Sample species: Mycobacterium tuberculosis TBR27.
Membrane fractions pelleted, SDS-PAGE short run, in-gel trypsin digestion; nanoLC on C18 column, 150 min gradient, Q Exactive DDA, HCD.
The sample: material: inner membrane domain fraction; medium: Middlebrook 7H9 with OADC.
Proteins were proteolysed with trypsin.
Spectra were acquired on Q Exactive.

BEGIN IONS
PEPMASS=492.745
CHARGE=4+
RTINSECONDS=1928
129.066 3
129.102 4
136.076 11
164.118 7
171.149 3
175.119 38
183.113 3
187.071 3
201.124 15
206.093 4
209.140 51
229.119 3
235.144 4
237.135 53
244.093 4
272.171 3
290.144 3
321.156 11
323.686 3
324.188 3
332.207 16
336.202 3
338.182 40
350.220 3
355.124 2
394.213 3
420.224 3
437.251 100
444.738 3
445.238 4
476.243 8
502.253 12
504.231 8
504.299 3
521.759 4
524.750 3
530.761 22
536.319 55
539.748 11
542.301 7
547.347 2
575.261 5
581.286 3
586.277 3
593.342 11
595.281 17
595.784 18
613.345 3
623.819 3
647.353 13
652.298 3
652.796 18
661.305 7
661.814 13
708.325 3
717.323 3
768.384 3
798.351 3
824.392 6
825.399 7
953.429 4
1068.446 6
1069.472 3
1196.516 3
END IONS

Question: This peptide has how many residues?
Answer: 18 residues.

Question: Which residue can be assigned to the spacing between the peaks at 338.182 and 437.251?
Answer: The spacing of 99.069 matches valine (V), whose residue mass is 99.068.

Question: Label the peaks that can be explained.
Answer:
175.119 y1 +R
338.182 y2 +Y
437.251 y3 +V
536.319 y4 +V
237.135 b2 +HV
350.220 b3 +L
593.342 b6 +TAA
394.213 b8^2 +HG
444.738 b9^2 +T
502.253 b10^2 +D
530.761 b11^2 +G
595.281 b12^2 +E
652.796 b13^2 +D
321.156 y2-17
420.224 y3-17
647.353 y5-17
332.207 b3-18
521.759 b11-18^2
586.277 b12-18^2
209.140 a2
187.071 int. GE
244.093 int. DQ
136.076 imm(Y)
595.784 b12^2 isotope

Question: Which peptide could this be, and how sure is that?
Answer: {"HVLTAAHGTDGEDQVVYR": 0.99}

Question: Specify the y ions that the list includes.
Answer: y1, y2, y3 and y4.